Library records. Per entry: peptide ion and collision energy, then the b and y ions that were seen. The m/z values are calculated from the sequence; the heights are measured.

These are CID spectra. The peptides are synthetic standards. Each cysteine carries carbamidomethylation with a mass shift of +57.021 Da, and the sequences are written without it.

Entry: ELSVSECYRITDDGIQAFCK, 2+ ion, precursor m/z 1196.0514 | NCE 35
> peak 454.212 I=13 = y3
> peak 525.249 I=15 = y4
> peak 619.298 I=1 = b10++
> peak 653.308 I=8 = y5
> peak 766.392 I=2 = y6
> peak 805.340 I=3 = b7
> peak 813.359 I=1 = b14++
> peak 823.413 I=100 = y7
> peak 869.901 I=2 = b15++
> peak 873.901 I=5 = y14++
> peak 933.931 I=2 = b16++
> peak 938.440 I=76 = y8
> peak 968.403 I=1 = b8
> peak 969.449 I=4 = b17++
> peak 981.938 I=9 = y16++
> peak 1031.472 I=12 = y17++
> peak 1042.983 I=2 = b18++
> peak 1053.467 I=12 = y9
> peak 1074.988 I=19 = y18++
> peak 1122.999 I=7 = b19++
> peak 1124.504 I=12 = b9
> peak 1131.530 I=38 = y19++
> peak 1154.515 I=27 = y10
> peak 1237.588 I=11 = b10
> peak 1267.599 I=6 = y11
> peak 1338.636 I=12 = b11
> peak 1423.700 I=6 = y12
> peak 1453.663 I=75 = b12
> peak 1568.690 I=88 = b13
> peak 1586.763 I=3 = y13
> peak 1625.711 I=5 = b14
> peak 1738.795 I=17 = b15
> peak 1746.794 I=5 = y14
> peak 1866.854 I=15 = b16
> peak 1875.836 I=2 = y15
> peak 1937.891 I=20 = b17
> peak 1962.868 I=3 = y16

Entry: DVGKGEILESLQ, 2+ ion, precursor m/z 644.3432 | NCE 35
> peak 215.103 I=3 = b2
> peak 260.160 I=14 = y2
> peak 347.193 I=23 = y3
> peak 400.219 I=4 = b4
> peak 406.729 I=1 = b8++
> peak 457.241 I=2 = b5
> peak 471.251 I=4 = b9++
> peak 476.235 I=37 = y4
> peak 514.767 I=9 = b10++
> peak 537.295 I=40 = y10++
> peak 571.309 I=20 = b11++
> peak 586.283 I=27 = b6
> peak 589.319 I=53 = y5
> peak 699.367 I=64 = b7
> peak 702.403 I=18 = y6
> peak 812.451 I=66 = b8
> peak 831.446 I=2 = y7
> peak 888.467 I=7 = y8
> peak 941.494 I=77 = b9
> peak 1016.562 I=2 = y9
> peak 1028.526 I=30 = b10
> peak 1073.584 I=17 = y10
> peak 1141.610 I=100 = b11

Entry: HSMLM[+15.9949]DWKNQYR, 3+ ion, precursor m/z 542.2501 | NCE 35
> peak 175.119 I=3 = y1
> peak 225.098 I=5 = b2
> peak 308.633 I=1 = b5++
> peak 338.182 I=3 = y2
> peak 354.693 I=7 = y5++
> peak 447.733 I=100 = y6++
> peak 466.241 I=4 = y3
> peak 469.223 I=4 = b4
> peak 505.246 I=4 = y7++
> peak 578.764 I=3 = y8++
> peak 580.284 I=31 = y4
> peak 635.306 I=8 = y9++
> peak 700.826 I=32 = y10++
> peak 708.379 I=8 = y5
> peak 731.285 I=40 = b6
> peak 744.342 I=60 = y11++
> peak 917.364 I=7 = b7

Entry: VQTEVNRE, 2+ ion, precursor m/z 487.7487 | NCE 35
> peak 228.134 I=38 = b2
> peak 329.182 I=8 = b3
> peak 414.222 I=8 = b7++
> peak 418.204 I=12 = y3
> peak 438.215 I=6 = y7++
> peak 458.225 I=6 = b4
> peak 517.273 I=12 = y4
> peak 557.293 I=4 = b5
> peak 646.315 I=15 = y5
> peak 747.363 I=100 = y6

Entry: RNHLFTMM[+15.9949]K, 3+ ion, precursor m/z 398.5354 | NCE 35
> peak 147.113 I=3 = y1
> peak 204.609 I=12 = b3++
> peak 261.151 I=54 = b4++
> peak 263.622 I=2 = y4++
> peak 271.151 I=5 = b2
> peak 294.148 I=5 = y2
> peak 334.685 I=24 = b5++
> peak 337.156 I=8 = y5++
> peak 385.209 I=34 = b6++
> peak 408.210 I=100 = b3
> peak 425.189 I=7 = y3
> peak 450.729 I=5 = b7++
> peak 462.228 I=10 = y7++
> peak 519.249 I=12 = y8++
> peak 521.294 I=20 = b4
> peak 524.247 I=19 = b8++
> peak 526.236 I=59 = y4
> peak 668.363 I=3 = b5
> peak 673.305 I=66 = y5
> peak 786.389 I=3 = y6

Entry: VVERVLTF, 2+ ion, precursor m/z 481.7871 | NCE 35
> peak 166.086 I=63 = y1
> peak 199.144 I=15 = b2
> peak 242.648 I=2 = b4++
> peak 267.134 I=73 = y2
> peak 328.187 I=3 = b3
> peak 348.724 I=11 = b6++
> peak 380.218 I=10 = y3
> peak 399.248 I=82 = b7++
> peak 432.253 I=23 = y7++
> peak 583.356 I=15 = b5
> peak 635.388 I=8 = y5
> peak 696.440 I=100 = b6
> peak 764.430 I=60 = y6
> peak 797.488 I=73 = b7
> peak 863.499 I=3 = y7

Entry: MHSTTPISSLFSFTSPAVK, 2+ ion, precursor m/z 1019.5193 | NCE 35
> peak 356.139 I=4 = b3
> peak 414.271 I=8 = y4
> peak 457.186 I=1 = b4
> peak 501.303 I=4 = y5
> peak 558.234 I=15 = b5
> peak 602.351 I=5 = y6
> peak 740.906 I=2 = y14++
> peak 749.419 I=6 = y7
> peak 768.371 I=7 = b7
> peak 769.371 I=2 = b14++
> peak 836.451 I=14 = y8
> peak 855.403 I=4 = b8
> peak 885.470 I=3 = y17++
> peak 942.435 I=3 = b9
> peak 946.467 I=5 = b18++
> peak 953.999 I=13 = y18++
> peak 983.520 I=15 = y9
> peak 1055.519 I=6 = b10
> peak 1096.604 I=6 = y10
> peak 1183.636 I=10 = y11
> peak 1202.587 I=10 = b11
> peak 1270.668 I=18 = y12
> peak 1289.620 I=4 = b12
> peak 1383.752 I=3 = y13
> peak 1436.688 I=5 = b13
> peak 1480.805 I=100 = y14
> peak 1537.736 I=5 = b14
> peak 1581.852 I=12 = y15
> peak 1624.768 I=6 = b15
> peak 1682.900 I=16 = y16
> peak 1769.932 I=30 = y17
> peak 1891.926 I=2 = b18

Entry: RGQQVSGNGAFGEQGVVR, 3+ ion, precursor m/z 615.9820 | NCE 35
> peak 175.119 I=3 = y1
> peak 235.627 I=3 = b4++
> peak 274.187 I=30 = y2
> peak 279.672 I=2 = y5++
> peak 285.161 I=1 = b5++
> peak 342.188 I=3 = b3
> peak 344.193 I=2 = y6++
> peak 357.188 I=2 = b7++
> peak 373.256 I=18 = y3
> peak 414.210 I=5 = b8++
> peak 430.277 I=41 = y4
> peak 442.720 I=20 = b9++
> peak 446.238 I=76 = y8++
> peak 470.247 I=20 = b4
> peak 478.239 I=71 = b10++
> peak 481.756 I=6 = y9++
> peak 510.267 I=7 = y10++
> peak 551.773 I=97 = b11++
> peak 558.336 I=25 = y5
> peak 567.289 I=4 = y11++
> peak 569.315 I=16 = b5
> peak 580.284 I=19 = b12++
> peak 595.799 I=7 = y12++
> peak 639.315 I=3 = y13++
> peak 644.805 I=10 = b13++
> peak 656.347 I=3 = b6
> peak 687.378 I=18 = y6
> peak 688.849 I=10 = y14++
> peak 708.834 I=41 = b14++
> peak 713.369 I=6 = b7
> peak 737.345 I=10 = b15++
> peak 744.400 I=100 = y7
> peak 752.879 I=5 = y15++
> peak 786.879 I=30 = b16++
> peak 827.412 I=17 = b8
> peak 836.414 I=66 = b17++
> peak 884.433 I=8 = b9
> peak 891.468 I=68 = y8
> peak 955.470 I=32 = b10
> peak 962.505 I=4 = y9
> peak 1019.527 I=3 = y10
> peak 1102.539 I=5 = b11